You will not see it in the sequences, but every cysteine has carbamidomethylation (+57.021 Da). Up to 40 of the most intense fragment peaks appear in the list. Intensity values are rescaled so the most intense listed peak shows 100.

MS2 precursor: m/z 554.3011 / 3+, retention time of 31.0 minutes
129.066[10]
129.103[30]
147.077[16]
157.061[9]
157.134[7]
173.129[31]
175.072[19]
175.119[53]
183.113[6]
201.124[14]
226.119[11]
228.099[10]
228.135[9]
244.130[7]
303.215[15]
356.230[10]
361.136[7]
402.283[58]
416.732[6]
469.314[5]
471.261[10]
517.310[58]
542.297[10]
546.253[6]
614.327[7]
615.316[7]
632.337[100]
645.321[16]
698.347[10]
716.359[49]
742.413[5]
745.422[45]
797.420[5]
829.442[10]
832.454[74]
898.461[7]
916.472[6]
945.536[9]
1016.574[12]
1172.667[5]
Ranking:
1) SSADKGVALSLDDVKR, 99%
Modifications: none | Calculated mass: 1659.8792 Da | Intensity explained: 88% | Bonds covered: 13 of 15 | Protein match: Acid-sensing ion channel 1 (ASIC1, P78348) | Residues whose order the peaks leave open: A3-D4
Assigned peaks:
129.066[10] [n/a]
129.103[30] [n/a]
147.077[16] [a(2)]
157.061[9] [b(2)-18]
157.134[7] [n/a]
173.129[31] [internal-LS-28]
175.072[19] [b(2)]
175.119[53] [y(1)]
183.113[6] [internal-LS-18]
201.124[14] [internal-LS]
226.119[11] [n/a]
228.099[10] [b(3)-18]
228.135[9] [internal-GVA]
244.130[7] [internal-DK]
303.215[15] [y(2)]
356.230[10] [internal-KGVA]
361.136[7] [b(4)]
402.283[58] [y(3)]
416.732[6] [y(7)(2+)]
469.314[5] [n/a]
471.261[10] [n/a]
517.310[58] [y(4)]
542.297[10] [n/a]
546.253[6] [b(6)]
614.327[7] [y(5)-18]
615.316[7] [y(5)-17]
632.337[100] [y(5)]
645.321[16] [b(7)]
698.347[10] [b(8)-18]
716.359[49] [b(8)]
742.413[5] [n/a]
745.422[45] [y(6)]
797.420[5] [n/a]
829.442[10] [b(9)]
832.454[74] [y(7)]
898.461[7] [b(10)-18]
916.472[6] [b(10)]
945.536[9] [y(8)]
1016.574[12] [y(9)]
1172.667[5] [y(11)]

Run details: The sample under study is from Homo sapiens. Digestion protease: trypsin. Fragmentation was done with HCD.